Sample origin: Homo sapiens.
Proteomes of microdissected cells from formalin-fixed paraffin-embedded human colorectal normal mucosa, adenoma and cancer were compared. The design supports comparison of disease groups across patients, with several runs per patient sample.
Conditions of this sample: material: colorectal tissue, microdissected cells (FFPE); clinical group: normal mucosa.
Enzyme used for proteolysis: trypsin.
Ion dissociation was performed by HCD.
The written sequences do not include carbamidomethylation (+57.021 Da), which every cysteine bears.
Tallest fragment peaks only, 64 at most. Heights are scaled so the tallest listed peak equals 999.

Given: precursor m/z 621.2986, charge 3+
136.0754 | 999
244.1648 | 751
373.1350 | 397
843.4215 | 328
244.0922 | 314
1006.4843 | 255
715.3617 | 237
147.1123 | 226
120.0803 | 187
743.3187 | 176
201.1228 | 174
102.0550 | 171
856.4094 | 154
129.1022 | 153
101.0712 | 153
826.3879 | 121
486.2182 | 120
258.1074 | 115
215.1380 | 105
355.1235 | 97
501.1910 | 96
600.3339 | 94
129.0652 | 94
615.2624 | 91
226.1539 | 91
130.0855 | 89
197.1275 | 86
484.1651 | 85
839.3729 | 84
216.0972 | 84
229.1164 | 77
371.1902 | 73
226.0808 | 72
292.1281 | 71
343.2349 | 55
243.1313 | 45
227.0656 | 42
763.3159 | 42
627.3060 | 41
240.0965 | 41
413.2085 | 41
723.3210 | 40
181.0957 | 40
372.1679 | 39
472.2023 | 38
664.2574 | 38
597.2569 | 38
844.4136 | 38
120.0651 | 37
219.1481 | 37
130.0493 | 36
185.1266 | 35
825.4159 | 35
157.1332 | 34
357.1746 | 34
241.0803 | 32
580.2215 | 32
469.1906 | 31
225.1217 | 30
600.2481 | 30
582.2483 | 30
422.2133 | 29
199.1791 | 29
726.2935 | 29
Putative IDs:
1) NEELEQLYQDQEVPK - confident
Modified residues: none | Calculated monoisotopic mass: 1860.8741 Da | Mass error: -0.1 ppm | Cleavages seen: 12 of 14 | Protein match: Pyridoxine-5'-phosphate oxidase (PNPO, Q9NVS9) | Location: 188-202 | Neutral mass: 1860.874 Da | Order not shown by the fragments: N1-E2, Q11-E12
Matched peaks: 147.1123 [y1] | 244.1648 [y2] | 343.2349 [y3] | 600.3339 [y5] | 715.3617 [y6] | 843.4215 [y7] | 422.2133 [y7++] | 1006.4843 [y8] | 244.0922 [b2] | 373.1350 [b3] | 486.2182 [b4] | 615.2624 [b5] | 743.3187 [b6] | 856.4094 [b7] | 129.1022 [y1-H2O] | 130.0855 [y1-NH3] | 226.1539 [y2-H2O] | 825.4159 [y7-H2O] | 826.3879 [y7-NH3] | 413.2085 [y7-H2O++] | 226.0808 [b2-H2O] | 227.0656 [b2-NH3] | 355.1235 [b3-H2O] | 469.1906 [b4-NH3] | 597.2569 [b5-H2O] | 726.2935 [b6-NH3] | 839.3729 [b7-NH3] | 216.0972 [a2] | 197.1275 [int VP] | 201.1228 [int EV-CO] | 215.1380 [int EL-CO] | 225.1217 [int EL-H2O] | 229.1164 [int EV] | 240.0965 [int EQ-H2O] | 243.1313 [int EL] | 258.1074 [int EQ] | 292.1281 [int YQ] | 357.1746 [int QEV] | 371.1902 [int LEQ] | 472.2023 [int DQEV] | 501.1910 [int QDQE] | 101.0712 [imm(Q)] | 102.0550 [imm(E)] | 136.0754 [imm(Y)]